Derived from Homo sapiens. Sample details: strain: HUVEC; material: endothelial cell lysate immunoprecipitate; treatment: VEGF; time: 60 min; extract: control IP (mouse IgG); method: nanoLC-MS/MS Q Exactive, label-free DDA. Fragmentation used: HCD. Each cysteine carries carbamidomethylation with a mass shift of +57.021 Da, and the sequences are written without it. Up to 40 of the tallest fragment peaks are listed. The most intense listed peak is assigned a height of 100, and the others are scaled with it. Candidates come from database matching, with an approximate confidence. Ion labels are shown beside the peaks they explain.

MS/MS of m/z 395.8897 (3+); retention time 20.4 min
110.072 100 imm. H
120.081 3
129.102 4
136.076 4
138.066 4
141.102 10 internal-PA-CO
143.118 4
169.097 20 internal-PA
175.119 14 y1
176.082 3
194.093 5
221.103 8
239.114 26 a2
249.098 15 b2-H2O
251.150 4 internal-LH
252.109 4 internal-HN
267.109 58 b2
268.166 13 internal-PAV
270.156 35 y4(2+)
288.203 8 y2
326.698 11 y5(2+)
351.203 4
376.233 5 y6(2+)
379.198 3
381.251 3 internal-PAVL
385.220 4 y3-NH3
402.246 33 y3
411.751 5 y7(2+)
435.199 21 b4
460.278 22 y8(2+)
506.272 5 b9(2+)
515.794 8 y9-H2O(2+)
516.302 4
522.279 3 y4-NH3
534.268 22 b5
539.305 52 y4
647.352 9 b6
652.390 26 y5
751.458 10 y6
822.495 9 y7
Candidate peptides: {"HEPAVLHNLR": 0.99}
Modifications: none | Formula: C52H84N18O14 | Explained intensity: 92% | Bonds covered: 8 of 9 | Observed mass: 1184.647 Da | Order taken from the database: H1-E2